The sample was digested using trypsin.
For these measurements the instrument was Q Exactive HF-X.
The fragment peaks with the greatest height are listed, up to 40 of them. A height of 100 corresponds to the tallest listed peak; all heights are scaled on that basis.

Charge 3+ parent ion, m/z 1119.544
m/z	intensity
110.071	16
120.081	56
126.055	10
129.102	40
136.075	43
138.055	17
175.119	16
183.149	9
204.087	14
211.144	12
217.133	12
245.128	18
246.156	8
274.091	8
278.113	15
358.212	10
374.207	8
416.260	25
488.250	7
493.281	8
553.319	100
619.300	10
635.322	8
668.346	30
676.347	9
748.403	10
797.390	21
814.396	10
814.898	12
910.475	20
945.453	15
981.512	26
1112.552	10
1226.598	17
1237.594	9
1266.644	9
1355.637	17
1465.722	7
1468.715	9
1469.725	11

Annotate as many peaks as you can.
y1 (175.119) | y2 (246.156) | y4 (416.260) | y5 (553.319) | y6 (668.346) | y7 (797.390) | y8 (910.475) | y9 (981.512) | y10 (1112.552) | y11 (1226.598) | y12 (1355.637) | y13 (1468.715) | b2 (245.128) | b3 (358.212) | b5 (635.322) | b6 (748.403) | b11 (1237.594) | a2 (217.133) | internal-PL-CO (183.149) | internal-PL (211.144) | internal-YN (278.113) | internal-PLY (374.207) | internal-PLYN (488.250) | imm H (110.071) | imm F (120.081) | imm Y (136.075) | y13 iso1 (1469.725)

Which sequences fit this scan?
FPLYNLGFGNNLNYNFLENMALEN[Deamidated]HGLAR
Confidence in the match: 0.99

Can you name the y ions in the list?
y1, y2, y4, y5, y6, y7, y8, y9, y10, y11, y12 and y13.